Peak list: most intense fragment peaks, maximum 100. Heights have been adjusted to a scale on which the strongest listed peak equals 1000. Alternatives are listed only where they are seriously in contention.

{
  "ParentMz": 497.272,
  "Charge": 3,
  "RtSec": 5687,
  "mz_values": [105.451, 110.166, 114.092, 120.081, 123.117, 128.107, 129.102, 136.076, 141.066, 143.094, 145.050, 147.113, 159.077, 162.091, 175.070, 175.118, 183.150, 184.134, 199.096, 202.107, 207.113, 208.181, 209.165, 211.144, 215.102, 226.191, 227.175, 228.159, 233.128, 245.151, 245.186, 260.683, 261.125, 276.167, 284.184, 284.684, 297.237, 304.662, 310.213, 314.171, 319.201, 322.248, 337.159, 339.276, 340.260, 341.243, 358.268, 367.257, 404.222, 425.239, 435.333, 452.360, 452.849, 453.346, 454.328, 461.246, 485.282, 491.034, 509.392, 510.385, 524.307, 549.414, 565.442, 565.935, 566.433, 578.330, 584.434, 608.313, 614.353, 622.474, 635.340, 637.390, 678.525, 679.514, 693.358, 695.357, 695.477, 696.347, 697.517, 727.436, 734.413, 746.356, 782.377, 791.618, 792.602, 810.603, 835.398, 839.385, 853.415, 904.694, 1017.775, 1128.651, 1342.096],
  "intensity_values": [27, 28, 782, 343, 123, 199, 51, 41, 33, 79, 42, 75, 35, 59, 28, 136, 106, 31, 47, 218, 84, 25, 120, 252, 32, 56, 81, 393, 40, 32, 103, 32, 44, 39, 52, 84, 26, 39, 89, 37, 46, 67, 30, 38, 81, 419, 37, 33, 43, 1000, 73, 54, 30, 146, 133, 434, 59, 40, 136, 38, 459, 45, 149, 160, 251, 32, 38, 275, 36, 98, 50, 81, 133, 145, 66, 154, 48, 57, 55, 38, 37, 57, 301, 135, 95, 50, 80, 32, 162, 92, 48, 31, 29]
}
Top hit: [Delta:H(2)C(2)]-LAVDVIASSFGQTR
Confidence: good
Other possibilities: none in contention
Mods: an acetaldehyde adduct on the N-terminus; Matched intensity: 37%; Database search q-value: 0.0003; Taxon: Mus musculus; Neutral mass: 1488.794 Da
Fragment annotation:
m/z 120.081: immonium F
m/z 175.118: y1
m/z 183.150: a2
m/z 211.144: b2
m/z 276.167: y2
m/z 304.662: y5^2
m/z 310.213: b3
m/z 314.171: int. VDV
m/z 404.222: y3
m/z 425.239: b4
m/z 461.246: y4
m/z 524.307: b5
m/z 608.313: y5
m/z 637.390: b6
m/z 782.377: y7
m/z 835.398: y8-18
m/z 853.415: y8

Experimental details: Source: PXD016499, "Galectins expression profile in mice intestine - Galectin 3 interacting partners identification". This one is from Mus musculus. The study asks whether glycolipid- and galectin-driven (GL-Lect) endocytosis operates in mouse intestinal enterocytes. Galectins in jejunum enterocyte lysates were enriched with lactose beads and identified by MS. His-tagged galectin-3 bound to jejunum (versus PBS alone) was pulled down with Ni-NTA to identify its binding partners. Sample details: strain: C57BL/6; material: jejunum enterocytes. The protease used was trypsin. The method of fragmentation was HCD.